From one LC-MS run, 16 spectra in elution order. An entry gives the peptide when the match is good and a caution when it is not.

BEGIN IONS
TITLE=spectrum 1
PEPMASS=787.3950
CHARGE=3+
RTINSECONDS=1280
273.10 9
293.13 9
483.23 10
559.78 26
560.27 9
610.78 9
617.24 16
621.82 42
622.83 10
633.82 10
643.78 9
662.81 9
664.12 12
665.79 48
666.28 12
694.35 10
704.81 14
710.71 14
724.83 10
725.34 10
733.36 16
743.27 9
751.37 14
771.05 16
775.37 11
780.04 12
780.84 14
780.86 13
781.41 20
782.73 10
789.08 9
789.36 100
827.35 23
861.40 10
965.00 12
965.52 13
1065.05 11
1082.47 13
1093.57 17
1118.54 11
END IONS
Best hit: C(+71.04)GSLGNIHHKPGGGQVEVKS(+27.99)EK
Certainty: doubtful, 30%
Runners-up: C(+71.04)GSLGNIHHKPGGGQVEVKSEK(+27.99), doubtful, 5%
Neutral mass: 2359.163 Da
Peak assignments (first sequence):
559.78: b10++
621.82: y12++
781.41: precursor-H2O+++
965.00: y18++
1065.05: y20++
1093.57: y21++
1118.54: b10

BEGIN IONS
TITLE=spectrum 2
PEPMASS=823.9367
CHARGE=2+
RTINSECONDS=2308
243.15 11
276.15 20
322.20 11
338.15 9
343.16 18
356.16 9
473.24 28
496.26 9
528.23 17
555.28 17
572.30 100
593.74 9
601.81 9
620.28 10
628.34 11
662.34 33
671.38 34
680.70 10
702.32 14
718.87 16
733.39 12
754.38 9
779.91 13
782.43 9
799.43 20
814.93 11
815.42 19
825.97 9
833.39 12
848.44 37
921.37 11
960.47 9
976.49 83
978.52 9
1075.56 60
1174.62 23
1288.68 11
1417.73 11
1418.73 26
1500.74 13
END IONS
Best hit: TKENVVQSVTS(+27.99)VAEK
Certainty: tentative, 60%
Runners-up: TKENVVQSVT(+27.99)SVAEK, doubtful, 25%
Neutral mass: 1645.859 Da
Peak assignments (first sequence):
276.15: y2
343.16: int(ENV)
473.24: b4
555.28: b5-NH3
572.30: b5
662.34: y6
671.38: b6
799.43: b7
814.93: precursor-H2O++
815.42: precursor-NH3++
848.44: y8
976.49: y9
1075.56: y10
1174.62: y11
1288.68: y12
1417.73: y13
1500.74: b14

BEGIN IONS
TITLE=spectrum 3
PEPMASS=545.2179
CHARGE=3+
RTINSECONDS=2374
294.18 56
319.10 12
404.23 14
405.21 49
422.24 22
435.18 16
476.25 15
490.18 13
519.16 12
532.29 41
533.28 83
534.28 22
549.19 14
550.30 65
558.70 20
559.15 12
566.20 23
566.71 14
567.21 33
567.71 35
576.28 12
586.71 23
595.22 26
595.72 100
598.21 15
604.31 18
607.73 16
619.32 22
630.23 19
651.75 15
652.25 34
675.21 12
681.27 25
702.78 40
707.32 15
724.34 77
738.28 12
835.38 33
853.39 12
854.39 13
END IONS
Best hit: ADTLTPEEC(+71.04)QQFK with an iron(III) ion in place of three protons (+52.911 Da) (unlocalised)
Certainty: fairly confident, 90%
Neutral mass: 1632.632 Da
Peak assignments:
294.18: y2
404.23: y3-H2O
405.21: y3-NH3
422.24: y3
532.29: y4-H2O
533.28: y4-NH3
550.30: y4
566.71: y8++
707.32: y5-NH3
724.34: y5
835.38: y6-H2O
853.39: y6
854.39: y6 isotope

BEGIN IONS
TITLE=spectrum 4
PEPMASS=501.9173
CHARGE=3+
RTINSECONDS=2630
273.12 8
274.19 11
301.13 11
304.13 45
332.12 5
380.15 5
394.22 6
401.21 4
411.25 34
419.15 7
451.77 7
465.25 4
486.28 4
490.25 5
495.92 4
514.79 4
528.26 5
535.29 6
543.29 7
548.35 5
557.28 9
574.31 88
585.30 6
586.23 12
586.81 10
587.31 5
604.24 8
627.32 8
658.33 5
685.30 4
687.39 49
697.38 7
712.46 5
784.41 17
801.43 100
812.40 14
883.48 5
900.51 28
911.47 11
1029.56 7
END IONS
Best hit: D(-18.01)AYSGGAVNLYHVR
Certainty: fairly confident, 85%
Calculated monoisotopic mass: 1502.7266 Da | Backbone bonds with an ion: 10 of 13 | Neutral mass: 1502.730 Da | Order taken from the database: D1-Y3, V13-R14
Peak assignments:
273.12: int(SGGA)
274.19: y2
301.13: int(YH)
304.13: a3
332.12: b3
394.22: y3-NH3
411.25: y3
419.15: b4
486.28: y8++
514.79: y9++
528.26: int(NLYH)
543.29: y10++
557.28: y4-NH3
574.31: y4
586.23: b7-H2O
586.81: y11++
604.24: b7
685.30: b8-H2O
687.39: y5
784.41: y6-NH3
801.43: y6
883.48: y7-NH3
900.51: y7

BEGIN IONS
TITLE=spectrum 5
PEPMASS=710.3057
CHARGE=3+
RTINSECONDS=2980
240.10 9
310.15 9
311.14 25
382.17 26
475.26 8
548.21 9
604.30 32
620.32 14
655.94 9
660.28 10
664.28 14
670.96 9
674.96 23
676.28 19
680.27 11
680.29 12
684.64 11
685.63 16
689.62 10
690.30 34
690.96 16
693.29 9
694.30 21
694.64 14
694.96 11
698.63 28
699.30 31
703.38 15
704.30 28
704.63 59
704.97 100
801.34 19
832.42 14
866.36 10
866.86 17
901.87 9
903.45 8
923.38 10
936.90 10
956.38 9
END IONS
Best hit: unknown
Neutral mass: 2127.895 Da

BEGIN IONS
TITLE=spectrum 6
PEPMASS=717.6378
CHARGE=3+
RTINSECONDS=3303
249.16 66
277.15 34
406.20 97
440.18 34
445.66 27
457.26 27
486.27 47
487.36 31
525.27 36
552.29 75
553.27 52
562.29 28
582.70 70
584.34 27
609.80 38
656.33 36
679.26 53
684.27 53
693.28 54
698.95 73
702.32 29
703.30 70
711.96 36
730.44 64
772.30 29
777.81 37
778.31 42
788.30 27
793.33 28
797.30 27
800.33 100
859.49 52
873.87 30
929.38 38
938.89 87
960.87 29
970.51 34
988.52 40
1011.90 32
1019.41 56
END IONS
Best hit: IYEFPETDDEEENKLVK with an iron(III) ion in place of three protons (+52.911 Da) (unlocalised)
Certainty: fairly confident, 90%
Neutral mass: 2149.892 Da
Peak assignments:
249.16: a2
277.15: b2
406.20: b3
440.18: int(YEF)
487.36: y4
525.27: a4
552.29: y9++
553.27: b4
609.80: y10++
711.96: precursor-NH3+++
730.44: y6
859.49: y7
929.38: y15-NH3++
970.51: y8-H2O
988.52: y8
1019.41: y16++

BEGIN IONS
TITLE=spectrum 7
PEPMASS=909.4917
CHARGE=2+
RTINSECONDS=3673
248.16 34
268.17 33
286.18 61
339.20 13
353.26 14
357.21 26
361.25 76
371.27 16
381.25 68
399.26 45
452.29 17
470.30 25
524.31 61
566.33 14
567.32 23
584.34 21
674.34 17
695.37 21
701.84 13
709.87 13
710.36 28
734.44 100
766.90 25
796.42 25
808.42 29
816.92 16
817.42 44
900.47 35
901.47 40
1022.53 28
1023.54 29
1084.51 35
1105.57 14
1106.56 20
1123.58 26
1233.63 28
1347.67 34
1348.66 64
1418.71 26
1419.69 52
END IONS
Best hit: AITIANQ(-17.03)TNC(+71.04)PLYITK
Certainty: doubtful, 30%
Runners-up: AITIAN(-17.03)QTNC(+71.04)PLYITK, doubtful, 10%
Neutral mass: 1816.969 Da
Peak assignments (first sequence):
248.16: y2
268.17: b3-H2O
286.18: b3
361.25: y3
371.27: a4
381.25: b4-H2O
399.26: b4
452.29: b5-H2O
470.30: b5
524.31: y4
566.33: b6-H2O
567.32: b6-NH3
584.34: b6
695.37: b7
701.84: y12-NH3++
710.36: y12++
734.44: y6
766.90: y13++
796.42: b8
808.42: y14-H2O++
817.42: y14++
900.47: precursor-H2O++
1022.53: y8
1023.54: y8 isotope
1084.51: b10
1105.57: y9-H2O
1106.56: y9-NH3
1123.58: y9
1348.66: y11
1419.69: y12

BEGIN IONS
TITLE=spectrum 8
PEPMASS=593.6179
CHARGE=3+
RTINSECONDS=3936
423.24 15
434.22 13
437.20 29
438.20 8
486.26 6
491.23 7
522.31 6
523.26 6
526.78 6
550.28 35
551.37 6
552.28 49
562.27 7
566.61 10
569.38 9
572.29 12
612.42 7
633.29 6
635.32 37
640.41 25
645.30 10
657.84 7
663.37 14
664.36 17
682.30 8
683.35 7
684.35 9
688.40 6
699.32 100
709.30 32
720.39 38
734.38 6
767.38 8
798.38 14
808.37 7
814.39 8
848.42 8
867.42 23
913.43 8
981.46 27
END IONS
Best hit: unknown
Neutral mass: 1777.832 Da

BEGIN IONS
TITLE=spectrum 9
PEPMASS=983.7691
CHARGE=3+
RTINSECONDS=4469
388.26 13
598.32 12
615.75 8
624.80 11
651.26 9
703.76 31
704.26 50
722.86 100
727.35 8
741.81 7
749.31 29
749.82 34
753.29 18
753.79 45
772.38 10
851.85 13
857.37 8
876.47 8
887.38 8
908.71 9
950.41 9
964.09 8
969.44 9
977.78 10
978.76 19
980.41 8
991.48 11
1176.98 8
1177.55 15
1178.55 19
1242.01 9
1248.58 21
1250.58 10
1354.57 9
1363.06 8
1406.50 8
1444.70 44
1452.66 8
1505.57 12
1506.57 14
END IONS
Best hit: LLNQEEGEYYNVPVADADNC(+71.04)SLLQK with an iron(III) ion in place of three protons (+52.911 Da) (unlocalised)
Certainty: tentative, 40%
Neutral mass: 2948.285 Da
Peak assignments:
388.26: y3
598.32: b5
624.80: y11++
722.86: y13++
772.38: y14++
991.48: y8
1177.55: y10
1178.55: y10 isotope
1248.58: y11
1406.50: b11
1444.70: y13
1505.57: b12
1506.57: b12 isotope

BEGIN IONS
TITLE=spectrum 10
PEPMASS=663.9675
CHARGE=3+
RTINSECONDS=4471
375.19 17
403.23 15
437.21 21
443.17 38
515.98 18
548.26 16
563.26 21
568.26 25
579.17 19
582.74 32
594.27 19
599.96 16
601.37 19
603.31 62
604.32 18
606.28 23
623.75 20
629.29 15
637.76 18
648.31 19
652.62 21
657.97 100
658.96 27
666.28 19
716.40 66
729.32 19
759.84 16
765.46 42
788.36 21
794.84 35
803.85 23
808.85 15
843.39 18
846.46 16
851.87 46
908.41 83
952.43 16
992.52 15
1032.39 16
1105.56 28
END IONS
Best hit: SSLSSAQADFNQLAELDR + a calcium ion in place of two protons (+37.947 Da) (site open)
Certainty: fairly confident, 90%
Neutral mass: 1988.881 Da
Peak assignments:
375.19: b4
403.23: y3
603.31: y5
657.97: precursor-H2O+++
716.40: y6
729.32: y12++
851.87: y15++
908.41: y16++
1032.39: b10
1105.56: y9

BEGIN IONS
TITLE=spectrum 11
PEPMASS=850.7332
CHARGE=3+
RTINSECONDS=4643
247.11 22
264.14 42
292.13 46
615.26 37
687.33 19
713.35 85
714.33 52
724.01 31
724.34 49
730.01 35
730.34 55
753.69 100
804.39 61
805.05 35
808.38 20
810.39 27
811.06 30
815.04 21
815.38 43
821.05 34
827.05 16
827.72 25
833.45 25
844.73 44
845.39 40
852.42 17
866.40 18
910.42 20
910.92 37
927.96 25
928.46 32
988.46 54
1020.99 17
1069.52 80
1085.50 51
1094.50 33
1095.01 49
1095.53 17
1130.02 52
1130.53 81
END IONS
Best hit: QYPWGVAEVENGEH(+15.99)C(+71.04)DFTILR
Certainty: doubtful, 30%
Neutral mass: 2549.178 Da
Peak assignments:
264.14: a2
292.13: b2
615.26: b5-NH3
713.35: b6-H2O
714.33: b6-NH3
753.69: y19+++
810.39: y13++
844.73: precursor-H2O+++
910.42: y15++
910.92: y15++ isotope
988.46: y17++
1130.02: y19++
1130.53: y19++ isotope

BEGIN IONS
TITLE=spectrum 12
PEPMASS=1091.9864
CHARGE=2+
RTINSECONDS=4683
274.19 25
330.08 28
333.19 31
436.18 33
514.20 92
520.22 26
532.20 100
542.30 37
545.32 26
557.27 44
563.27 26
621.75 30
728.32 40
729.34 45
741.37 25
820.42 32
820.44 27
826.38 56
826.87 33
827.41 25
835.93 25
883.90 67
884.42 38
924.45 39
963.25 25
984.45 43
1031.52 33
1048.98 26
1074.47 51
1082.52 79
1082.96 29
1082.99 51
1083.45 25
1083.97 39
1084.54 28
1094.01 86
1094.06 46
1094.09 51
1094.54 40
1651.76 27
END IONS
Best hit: ESWEPVNN(+0.98)GSGTSEDLFWK
Certainty: tentative, 55%
Runners-up: ESWEPVN(+0.98)NGSGTSEDLFWK, doubtful, 15%
Neutral mass: 2181.958 Da
Peak assignments (first sequence):
333.19: y2
514.20: b4-H2O
532.20: b4
728.32: b6
826.38: y15++
924.45: y7
1082.52: y9
1651.76: y15

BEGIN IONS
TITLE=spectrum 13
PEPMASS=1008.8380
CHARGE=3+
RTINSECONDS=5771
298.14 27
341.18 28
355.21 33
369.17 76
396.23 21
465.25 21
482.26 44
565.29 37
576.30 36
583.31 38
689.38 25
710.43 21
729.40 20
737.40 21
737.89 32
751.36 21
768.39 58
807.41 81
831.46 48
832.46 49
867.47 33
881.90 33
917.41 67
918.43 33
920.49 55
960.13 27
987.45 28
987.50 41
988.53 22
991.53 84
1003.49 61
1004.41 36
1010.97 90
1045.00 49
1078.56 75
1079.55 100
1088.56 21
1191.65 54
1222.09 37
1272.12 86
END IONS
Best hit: none found
Neutral mass: 3023.492 Da

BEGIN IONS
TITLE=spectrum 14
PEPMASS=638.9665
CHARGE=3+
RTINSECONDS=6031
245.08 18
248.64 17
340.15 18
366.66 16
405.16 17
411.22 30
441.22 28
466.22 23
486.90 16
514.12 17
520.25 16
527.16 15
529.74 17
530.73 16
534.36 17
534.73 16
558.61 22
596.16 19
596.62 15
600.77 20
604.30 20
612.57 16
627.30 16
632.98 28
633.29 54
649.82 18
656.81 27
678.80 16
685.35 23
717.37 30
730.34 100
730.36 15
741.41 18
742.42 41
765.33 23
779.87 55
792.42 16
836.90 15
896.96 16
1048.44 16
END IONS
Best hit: no peptide assigned
Neutral mass: 1913.878 Da

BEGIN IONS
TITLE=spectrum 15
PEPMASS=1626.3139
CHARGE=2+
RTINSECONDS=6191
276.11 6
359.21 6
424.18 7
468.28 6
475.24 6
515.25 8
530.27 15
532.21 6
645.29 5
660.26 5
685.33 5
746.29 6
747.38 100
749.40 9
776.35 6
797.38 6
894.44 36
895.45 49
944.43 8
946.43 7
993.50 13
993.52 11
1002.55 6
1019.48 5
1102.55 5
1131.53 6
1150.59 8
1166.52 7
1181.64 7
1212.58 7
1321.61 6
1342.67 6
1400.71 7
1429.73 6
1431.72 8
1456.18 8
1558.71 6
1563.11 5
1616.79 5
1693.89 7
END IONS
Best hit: C(+71.04)ELIN(+0.98)GIEDESVALTLSLEGVVFPYQPSR as its M+1 isotope
Certainty: fairly confident, 90%
Calculated monoisotopic mass: 3249.6115 Da | Backbone bonds with an ion: 8 of 28 | Neutral mass: 3250.613 Da (M+1 peak) | Order taken from the database: C1-I4, G6-E8, D9-L14, T15-V21, P24-Q26, P27-R29
Peak assignments:
359.21: y3
530.27: b4
645.29: b5
747.38: y6
797.38: b7-H2O
894.44: y7
895.45: y7 isotope
944.43: b8
993.52: y8
1558.71: b14
1616.79: precursor-H2O++

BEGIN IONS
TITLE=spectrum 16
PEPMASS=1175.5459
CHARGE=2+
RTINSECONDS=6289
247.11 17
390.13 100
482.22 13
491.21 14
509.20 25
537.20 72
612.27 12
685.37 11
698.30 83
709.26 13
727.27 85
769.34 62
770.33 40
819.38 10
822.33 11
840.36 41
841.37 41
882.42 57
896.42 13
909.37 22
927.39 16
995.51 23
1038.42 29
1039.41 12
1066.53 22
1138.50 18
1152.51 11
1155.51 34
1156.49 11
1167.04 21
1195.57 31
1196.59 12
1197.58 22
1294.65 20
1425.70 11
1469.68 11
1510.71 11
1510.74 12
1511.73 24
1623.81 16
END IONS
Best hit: DFDFW(+15.99)LSEVEALLASEDYGK
Certainty: leaning, 70%
Neutral mass: 2349.077 Da
Peak assignments:
482.22: y4
698.30: y6
709.26: b5-H2O
727.27: b5
769.34: y7
822.33: b6-H2O
840.36: b6
841.37: b6 isotope
882.42: y8
909.37: b7-H2O
927.39: b7
995.51: y9
1038.42: b8-H2O
1066.53: y10
1155.51: b9
1167.04: precursor-NH3++
1195.57: y11
1294.65: y12
1510.74: y14
1623.81: y15

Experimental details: Species: Homo sapiens. The sample: material: cerebral cortex; clinical group: chronic traumatic encephalopathy; extract: sarkosyl-insoluble fraction. Proteins were cut into peptides with trypsin. Mass spectrometer used: timsTOF Pro.